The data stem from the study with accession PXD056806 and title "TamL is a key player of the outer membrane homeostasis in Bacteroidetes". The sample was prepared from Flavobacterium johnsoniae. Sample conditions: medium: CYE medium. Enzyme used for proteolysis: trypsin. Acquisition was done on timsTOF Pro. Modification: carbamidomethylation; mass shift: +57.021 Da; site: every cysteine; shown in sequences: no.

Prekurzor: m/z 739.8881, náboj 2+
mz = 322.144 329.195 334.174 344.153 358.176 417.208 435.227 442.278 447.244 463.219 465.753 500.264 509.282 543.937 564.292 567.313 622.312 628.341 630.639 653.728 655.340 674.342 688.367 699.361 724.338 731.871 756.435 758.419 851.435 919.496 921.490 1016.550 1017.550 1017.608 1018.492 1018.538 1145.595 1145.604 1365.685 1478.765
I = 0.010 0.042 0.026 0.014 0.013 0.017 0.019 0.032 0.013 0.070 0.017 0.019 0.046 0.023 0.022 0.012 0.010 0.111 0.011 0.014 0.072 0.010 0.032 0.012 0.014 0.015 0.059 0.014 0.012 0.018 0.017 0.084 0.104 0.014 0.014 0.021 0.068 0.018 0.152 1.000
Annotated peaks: y3 (329.195); b3 (334.174); b7-H2O++ (417.208); a4 (435.227); y4 (442.278); b4 (463.219); y9-NH3++ (500.264); y10-H2O++ (564.292); y6 (628.341); y12-H2O++ (674.342); int PYKGEI (688.367); y7 (756.435); b7 (851.435); y8 (919.496); y9 (1016.550); y9 M+1 (1017.550); y10 (1145.595); y12 (1365.685); precursor (1478.765)
Best match: IGYEPYKGEIPGR
Assignment confidence: high
Modified residues: none | Theoretical neutral mass: 1477.7565 Da | Error: +3.5 ppm | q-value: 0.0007 | Precursor neutral mass: 1477.762 Da